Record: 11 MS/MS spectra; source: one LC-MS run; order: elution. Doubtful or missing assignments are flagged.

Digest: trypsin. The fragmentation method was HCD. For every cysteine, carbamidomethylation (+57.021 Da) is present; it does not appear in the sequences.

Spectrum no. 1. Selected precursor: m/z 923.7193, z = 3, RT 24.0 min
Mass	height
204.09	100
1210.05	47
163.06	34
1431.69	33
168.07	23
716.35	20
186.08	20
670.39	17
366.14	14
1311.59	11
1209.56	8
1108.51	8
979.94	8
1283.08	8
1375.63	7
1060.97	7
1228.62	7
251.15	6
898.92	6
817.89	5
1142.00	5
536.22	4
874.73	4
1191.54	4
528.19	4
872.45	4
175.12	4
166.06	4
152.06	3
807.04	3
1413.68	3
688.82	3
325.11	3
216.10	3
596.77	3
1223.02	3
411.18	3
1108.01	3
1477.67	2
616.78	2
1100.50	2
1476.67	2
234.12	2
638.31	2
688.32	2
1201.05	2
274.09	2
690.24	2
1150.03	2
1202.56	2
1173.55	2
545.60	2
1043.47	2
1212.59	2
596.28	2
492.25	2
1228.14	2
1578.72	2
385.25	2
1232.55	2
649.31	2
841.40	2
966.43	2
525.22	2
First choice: EN[+1540.5285]ISDPTSPLR, 90%
PTMs: an N-glycan of composition HexNAc2Hex7 on N2 | Formula: C109H181N17O65 | Error: -0.7 ppm | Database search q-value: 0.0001
Labelled peaks: [(168.07, "HexNAc-2H2O oxonium"), (175.12, "y1"), (186.08, "HexNAc-H2O oxonium"), (204.09, "HexNAc oxonium"), (216.10, "a2"), (366.14, "HexHexNAc oxonium"), (385.25, "y3"), (528.19, "Hex2HexNAc oxonium"), (545.60, "Y2³⁺"), (670.39, "y6"), (716.35, "Y1²⁺"), (817.89, "Y2²⁺"), (872.45, "y8"), (898.92, "Y3²⁺"), (979.94, "Y4²⁺"), (1060.97, "Y5²⁺"), (1228.62, "Y0"), (1431.69, "Y1")]

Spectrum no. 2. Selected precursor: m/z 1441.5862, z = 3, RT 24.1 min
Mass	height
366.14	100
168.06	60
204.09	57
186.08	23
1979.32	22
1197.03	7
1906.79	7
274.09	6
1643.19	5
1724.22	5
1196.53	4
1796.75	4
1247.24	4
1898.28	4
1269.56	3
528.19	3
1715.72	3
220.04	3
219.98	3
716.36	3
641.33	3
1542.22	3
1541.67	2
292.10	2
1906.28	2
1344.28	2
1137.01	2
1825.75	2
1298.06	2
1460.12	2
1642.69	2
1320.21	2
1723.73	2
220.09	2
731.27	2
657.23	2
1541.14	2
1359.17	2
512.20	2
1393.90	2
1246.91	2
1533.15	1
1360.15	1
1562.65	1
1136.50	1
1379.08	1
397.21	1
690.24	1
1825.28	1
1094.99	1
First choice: no reliable match

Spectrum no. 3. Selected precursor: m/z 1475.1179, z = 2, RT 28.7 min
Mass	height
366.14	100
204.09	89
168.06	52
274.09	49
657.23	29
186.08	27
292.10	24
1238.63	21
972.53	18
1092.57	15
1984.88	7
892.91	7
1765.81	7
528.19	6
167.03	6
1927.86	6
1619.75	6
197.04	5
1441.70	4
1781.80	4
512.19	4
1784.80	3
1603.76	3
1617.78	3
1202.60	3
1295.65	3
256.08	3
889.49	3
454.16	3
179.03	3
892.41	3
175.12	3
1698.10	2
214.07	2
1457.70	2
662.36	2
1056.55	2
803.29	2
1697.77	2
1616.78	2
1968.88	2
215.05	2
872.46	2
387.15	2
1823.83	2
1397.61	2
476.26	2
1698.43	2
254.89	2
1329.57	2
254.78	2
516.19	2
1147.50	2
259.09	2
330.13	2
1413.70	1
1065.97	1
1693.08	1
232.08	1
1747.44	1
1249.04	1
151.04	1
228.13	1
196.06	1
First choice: N[+2059.7349]ISVMLGR, 90%
PTMs: an N-glycan of composition HexNAc4Hex5Fuc1NeuAc1 on N1 | Formula: C116H197N17O68S | Error: +0.4 ppm | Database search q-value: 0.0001
Labelled peaks: [(168.06, "HexNAc-2H2O oxonium"), (175.12, "y1"), (186.08, "HexNAc-H2O oxonium"), (204.09, "HexNAc oxonium"), (228.13, "b2"), (274.09, "NeuAc-H2O oxonium"), (292.10, "NeuAc oxonium"), (366.14, "HexHexNAc oxonium"), (476.26, "y4"), (512.19, "HexHexNAcFuc oxonium"), (528.19, "Hex2HexNAc oxonium"), (657.23, "HexHexNAcNeuAc oxonium"), (662.36, "y6"), (889.49, "Y0"), (1092.57, "Y1"), (1238.63, "Y1+Fuc"), (1295.65, "Y2"), (1441.70, "Y2+Fuc"), (1457.70, "Y3"), (1619.75, "Y4"), (1781.80, "Y5")]

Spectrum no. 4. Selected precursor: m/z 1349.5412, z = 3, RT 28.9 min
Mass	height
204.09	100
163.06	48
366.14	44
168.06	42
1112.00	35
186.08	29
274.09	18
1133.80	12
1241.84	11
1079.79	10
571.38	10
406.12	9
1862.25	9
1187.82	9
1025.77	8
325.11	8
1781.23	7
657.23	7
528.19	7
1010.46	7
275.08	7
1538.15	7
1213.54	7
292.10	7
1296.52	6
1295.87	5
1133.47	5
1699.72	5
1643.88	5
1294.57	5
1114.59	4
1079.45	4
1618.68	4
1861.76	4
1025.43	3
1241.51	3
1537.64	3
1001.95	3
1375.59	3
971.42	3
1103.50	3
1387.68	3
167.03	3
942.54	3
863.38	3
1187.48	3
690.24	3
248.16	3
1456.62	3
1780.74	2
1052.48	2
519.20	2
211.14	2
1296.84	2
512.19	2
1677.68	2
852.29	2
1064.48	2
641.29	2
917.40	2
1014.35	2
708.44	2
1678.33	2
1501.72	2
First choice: CNMINGTDGDSFHPLITK plus an N-glycan near 2027 Da; its composition is open, 90%
Labelled peaks: [(168.06, "HexNAc-2H2O oxonium"), (186.08, "HexNAc-H2O oxonium"), (204.09, "HexNAc oxonium"), (211.14, "PL internal"), (248.16, "y2"), (275.08, "b2"), (366.14, "HexHexNAc oxonium"), (406.12, "b3"), (519.20, "b4"), (528.19, "Hex2HexNAc oxonium"), (571.38, "y5"), (708.44, "y6"), (863.38, "Y3³⁺"), (917.40, "Y4³⁺"), (942.54, "y8"), (971.42, "Y5³⁺"), (1010.46, "Y0²⁺"), (1112.00, "Y1²⁺"), (1114.59, "y10"), (1213.54, "Y2²⁺"), (1294.57, "Y3²⁺"), (1375.59, "Y4²⁺"), (1387.68, "y13"), (1456.62, "Y5²⁺"), (1501.72, "y14")]

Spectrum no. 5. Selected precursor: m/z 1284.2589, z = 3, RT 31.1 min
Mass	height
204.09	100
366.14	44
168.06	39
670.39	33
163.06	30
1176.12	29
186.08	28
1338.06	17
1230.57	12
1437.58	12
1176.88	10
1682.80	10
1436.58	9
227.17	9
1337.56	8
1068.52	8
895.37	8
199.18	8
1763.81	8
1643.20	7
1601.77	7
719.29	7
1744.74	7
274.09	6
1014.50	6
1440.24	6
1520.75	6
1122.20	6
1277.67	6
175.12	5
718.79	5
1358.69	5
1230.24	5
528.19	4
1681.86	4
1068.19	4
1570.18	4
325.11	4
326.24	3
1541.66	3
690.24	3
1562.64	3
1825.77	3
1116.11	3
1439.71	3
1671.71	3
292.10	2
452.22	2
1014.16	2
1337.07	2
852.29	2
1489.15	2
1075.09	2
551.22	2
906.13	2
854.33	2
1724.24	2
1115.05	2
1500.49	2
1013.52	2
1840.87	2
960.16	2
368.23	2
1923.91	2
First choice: IIVPLNNRENISDPTSPLR, glycosylated (about 1703 Da of glycan, composition uncertain), 90%
Labelled peaks: [(168.06, "HexNAc-2H2O oxonium"), (175.12, "y1"), (186.08, "HexNAc-H2O oxonium"), (199.18, "a2"), (204.09, "HexNAc oxonium"), (227.17, "b2"), (326.24, "b3"), (366.14, "HexHexNAc oxonium"), (368.23, "y3-NH3"), (528.19, "Hex2HexNAc oxonium"), (670.39, "y6"), (906.13, "Y3³⁺"), (960.16, "Y4³⁺"), (1014.16, "Y5³⁺"), (1014.50, "Y5³⁺ 13C"), (1176.12, "Y1²⁺"), (1277.67, "Y2²⁺"), (1358.69, "Y3²⁺"), (1439.71, "Y4²⁺"), (1520.75, "Y5²⁺")]

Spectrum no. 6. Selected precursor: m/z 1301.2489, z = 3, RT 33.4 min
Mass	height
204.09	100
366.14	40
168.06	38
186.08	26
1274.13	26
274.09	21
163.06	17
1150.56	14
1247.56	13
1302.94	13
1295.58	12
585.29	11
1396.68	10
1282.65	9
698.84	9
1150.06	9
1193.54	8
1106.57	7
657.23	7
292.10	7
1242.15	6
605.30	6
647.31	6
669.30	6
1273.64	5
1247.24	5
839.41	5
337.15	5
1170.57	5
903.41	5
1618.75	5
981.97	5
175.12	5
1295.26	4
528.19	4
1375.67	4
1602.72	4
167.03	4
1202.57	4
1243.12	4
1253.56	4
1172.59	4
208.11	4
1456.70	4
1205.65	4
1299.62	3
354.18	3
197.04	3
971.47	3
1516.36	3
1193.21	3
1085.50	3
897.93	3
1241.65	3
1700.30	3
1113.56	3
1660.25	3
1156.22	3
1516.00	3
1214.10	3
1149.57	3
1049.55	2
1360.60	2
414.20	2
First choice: no confident match

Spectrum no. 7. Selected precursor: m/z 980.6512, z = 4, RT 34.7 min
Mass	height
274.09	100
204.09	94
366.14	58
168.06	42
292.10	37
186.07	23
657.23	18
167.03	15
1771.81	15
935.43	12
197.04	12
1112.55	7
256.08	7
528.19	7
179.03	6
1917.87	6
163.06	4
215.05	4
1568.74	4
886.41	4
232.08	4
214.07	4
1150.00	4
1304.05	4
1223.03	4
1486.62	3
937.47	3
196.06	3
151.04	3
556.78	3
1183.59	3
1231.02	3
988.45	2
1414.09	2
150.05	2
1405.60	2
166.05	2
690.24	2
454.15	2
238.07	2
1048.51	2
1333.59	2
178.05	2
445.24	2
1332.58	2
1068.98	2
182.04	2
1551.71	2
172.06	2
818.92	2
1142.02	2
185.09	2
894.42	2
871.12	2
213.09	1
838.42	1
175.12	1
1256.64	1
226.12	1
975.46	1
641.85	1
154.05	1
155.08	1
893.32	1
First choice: none found

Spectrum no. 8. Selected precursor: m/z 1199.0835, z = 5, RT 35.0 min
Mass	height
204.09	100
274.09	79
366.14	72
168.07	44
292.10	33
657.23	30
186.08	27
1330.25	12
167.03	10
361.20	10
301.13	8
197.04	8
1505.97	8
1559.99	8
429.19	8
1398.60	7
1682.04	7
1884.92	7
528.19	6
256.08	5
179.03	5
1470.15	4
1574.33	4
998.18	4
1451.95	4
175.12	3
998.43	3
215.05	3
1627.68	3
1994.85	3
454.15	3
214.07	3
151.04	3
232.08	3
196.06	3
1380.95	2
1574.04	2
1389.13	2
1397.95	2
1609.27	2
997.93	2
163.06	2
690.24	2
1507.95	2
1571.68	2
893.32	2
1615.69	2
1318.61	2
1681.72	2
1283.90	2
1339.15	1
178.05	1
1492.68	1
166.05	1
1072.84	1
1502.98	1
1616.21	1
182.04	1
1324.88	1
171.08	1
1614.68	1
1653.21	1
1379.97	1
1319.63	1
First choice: no reliable match

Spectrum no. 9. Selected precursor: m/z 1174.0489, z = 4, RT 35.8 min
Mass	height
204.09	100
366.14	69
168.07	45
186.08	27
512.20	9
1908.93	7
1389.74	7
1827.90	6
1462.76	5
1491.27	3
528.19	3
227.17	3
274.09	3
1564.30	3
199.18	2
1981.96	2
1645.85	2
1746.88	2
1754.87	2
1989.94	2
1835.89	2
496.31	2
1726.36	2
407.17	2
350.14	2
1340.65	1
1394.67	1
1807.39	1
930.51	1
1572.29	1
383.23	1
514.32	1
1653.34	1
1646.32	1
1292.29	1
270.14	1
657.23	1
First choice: unassigned

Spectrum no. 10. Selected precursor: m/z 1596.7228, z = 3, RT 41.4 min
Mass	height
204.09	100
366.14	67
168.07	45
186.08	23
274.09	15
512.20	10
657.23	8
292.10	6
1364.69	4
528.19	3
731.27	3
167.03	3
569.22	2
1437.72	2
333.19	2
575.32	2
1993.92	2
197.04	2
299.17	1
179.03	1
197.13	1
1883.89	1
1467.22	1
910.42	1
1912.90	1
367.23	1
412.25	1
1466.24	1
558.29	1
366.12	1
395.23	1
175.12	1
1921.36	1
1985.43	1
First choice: QIGLYPVLVIDSSGYVNPNYTGR, glycosylated (about 2263 Da of glycan, composition uncertain), 90%
Labelled peaks: [(168.07, "HexNAc-2H2O oxonium"), (175.12, "y1"), (186.08, "HexNAc-H2O oxonium"), (197.13, "PV internal"), (204.09, "HexNAc oxonium"), (274.09, "NeuAc-H2O oxonium"), (292.10, "NeuAc oxonium"), (299.17, "b3"), (333.19, "y3"), (366.14, "HexHexNAc oxonium"), (395.23, "b4-NH3"), (412.25, "b4"), (512.20, "HexHexNAcFuc oxonium"), (528.19, "Hex2HexNAc oxonium"), (558.29, "b5-NH3"), (575.32, "b5"), (657.23, "HexHexNAcNeuAc oxonium"), (1364.69, "Y1²⁺"), (1437.72, "Y1+Fuc²⁺"), (1466.24, "Y2²⁺")]

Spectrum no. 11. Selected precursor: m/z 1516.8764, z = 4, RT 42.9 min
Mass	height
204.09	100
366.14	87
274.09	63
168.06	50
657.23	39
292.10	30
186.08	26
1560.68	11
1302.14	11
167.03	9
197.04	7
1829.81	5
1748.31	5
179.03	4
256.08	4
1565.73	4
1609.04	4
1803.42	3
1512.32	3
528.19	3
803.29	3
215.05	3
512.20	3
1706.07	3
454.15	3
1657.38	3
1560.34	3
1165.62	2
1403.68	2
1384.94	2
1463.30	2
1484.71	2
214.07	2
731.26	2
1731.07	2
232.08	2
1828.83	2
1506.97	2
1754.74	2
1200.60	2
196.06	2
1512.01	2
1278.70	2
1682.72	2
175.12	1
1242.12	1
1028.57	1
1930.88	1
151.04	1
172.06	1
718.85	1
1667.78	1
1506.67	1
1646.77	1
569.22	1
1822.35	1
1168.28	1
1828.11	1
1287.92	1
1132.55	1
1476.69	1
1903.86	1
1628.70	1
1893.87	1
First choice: FN[+3663.2856]LTETSEAEIHQSFQHLLR isolated at M+1, 90%
PTMs: an N-glycan of composition HexNAc6Hex7Fuc1NeuAc4 on N2 | Formula: C246H388N40O135 | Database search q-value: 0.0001
Labelled peaks: [(168.06, "HexNAc-2H2O oxonium"), (175.12, "y1"), (186.08, "HexNAc-H2O oxonium"), (204.09, "HexNAc oxonium"), (274.09, "NeuAc-H2O oxonium"), (292.10, "NeuAc oxonium"), (366.14, "HexHexNAc oxonium"), (512.20, "HexHexNAcFuc oxonium"), (528.19, "Hex2HexNAc oxonium"), (657.23, "HexHexNAcNeuAc oxonium"), (1028.57, "y8"), (1165.62, "y9"), (1200.60, "Y0²⁺"), (1278.70, "y10"), (1302.14, "Y1²⁺"), (1403.68, "Y2²⁺"), (1476.69, "Y2+Fuc²⁺"), (1484.71, "Y3²⁺"), (1565.73, "Y4²⁺"), (1646.77, "Y5²⁺")]